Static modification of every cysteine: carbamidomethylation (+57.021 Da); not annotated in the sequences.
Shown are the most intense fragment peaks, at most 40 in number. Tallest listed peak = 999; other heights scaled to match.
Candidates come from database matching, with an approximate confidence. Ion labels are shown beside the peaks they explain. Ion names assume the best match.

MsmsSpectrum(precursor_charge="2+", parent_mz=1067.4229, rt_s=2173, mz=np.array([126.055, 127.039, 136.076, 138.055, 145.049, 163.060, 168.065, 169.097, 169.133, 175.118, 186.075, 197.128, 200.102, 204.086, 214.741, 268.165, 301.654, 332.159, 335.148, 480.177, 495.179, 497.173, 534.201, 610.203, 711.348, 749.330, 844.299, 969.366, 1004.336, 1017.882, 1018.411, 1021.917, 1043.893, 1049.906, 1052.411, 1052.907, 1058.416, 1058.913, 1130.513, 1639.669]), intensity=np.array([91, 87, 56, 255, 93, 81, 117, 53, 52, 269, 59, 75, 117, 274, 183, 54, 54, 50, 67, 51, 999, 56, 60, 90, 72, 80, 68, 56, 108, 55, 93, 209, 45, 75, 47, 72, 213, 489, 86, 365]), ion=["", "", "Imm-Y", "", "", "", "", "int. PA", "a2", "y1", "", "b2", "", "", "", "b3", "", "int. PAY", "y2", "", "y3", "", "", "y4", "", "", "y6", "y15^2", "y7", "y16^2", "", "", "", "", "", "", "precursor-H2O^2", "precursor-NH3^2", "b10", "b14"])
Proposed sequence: VPAYNSAYIECAYDCCR with a sodium ion in place of a proton (+21.982 Da); the site is not settled [0.90]
From protein: Mucin-2 (Fcgbpl1, E9PVG8)

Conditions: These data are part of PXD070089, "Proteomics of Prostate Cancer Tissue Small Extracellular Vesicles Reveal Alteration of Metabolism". Sample organism: Mus musculus. sEVs isolated by ultracentrifugation with an iodixanol cushion; urea lysis, reduction and alkylation, acetone precipitation, trypsin digestion, C18 desalting; label-free LC-MS/MS on a Q Exactive HF. Conditions of this sample: material: prostate tissue small extracellular vesicles; extract: ultracentrifugation with iodixanol density cushion. Proteolysis was carried out with trypsin. Mass spectrometer Q Exactive HF, fragmentation HCD.